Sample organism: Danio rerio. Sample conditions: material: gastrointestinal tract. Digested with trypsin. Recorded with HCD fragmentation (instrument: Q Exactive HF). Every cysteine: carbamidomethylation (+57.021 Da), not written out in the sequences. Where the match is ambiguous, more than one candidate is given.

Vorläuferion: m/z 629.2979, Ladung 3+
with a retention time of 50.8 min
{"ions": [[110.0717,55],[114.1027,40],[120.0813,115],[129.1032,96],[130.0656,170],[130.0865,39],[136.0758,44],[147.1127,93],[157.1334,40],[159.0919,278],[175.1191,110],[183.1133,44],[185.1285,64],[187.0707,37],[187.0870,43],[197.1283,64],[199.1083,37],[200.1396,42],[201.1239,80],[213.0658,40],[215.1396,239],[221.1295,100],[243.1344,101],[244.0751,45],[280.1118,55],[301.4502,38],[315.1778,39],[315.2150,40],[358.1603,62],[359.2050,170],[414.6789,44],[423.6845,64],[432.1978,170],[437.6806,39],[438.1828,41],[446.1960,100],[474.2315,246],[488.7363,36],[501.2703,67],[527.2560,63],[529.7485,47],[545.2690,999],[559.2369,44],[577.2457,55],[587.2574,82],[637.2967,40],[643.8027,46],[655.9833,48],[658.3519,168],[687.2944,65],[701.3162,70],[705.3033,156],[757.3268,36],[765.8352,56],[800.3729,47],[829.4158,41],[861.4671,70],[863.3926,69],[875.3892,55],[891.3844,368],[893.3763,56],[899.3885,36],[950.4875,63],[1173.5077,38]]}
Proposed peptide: EIIEDLN(deam)NCLNHCIK [moderate, 80%] / EIIEDLNN(deam)CLNHCIK [very low, 5%]
The site of the modification is ambiguous.
From protein: Apolipoprotein Bb, tandem duplicate 1 isoform X1 (apobb.1, A0A8M2B7H0)
Position in protein: 2252-2266
Precursor neutral mass: 1884.872 Da
Assignments, assuming the first:
- imm H, 110.07
- y1-H2O, 129.10
- y1-NH3, 130.09
- y1, 147.11
- a2, 215.14
- b2, 243.13
- y8^2, 529.75
- y9^2, 587.26
- y10^2, 643.80
- y11^2, 701.32
- y12-NH3^2, 757.33
- y12^2, 765.84
- y9, 1173.51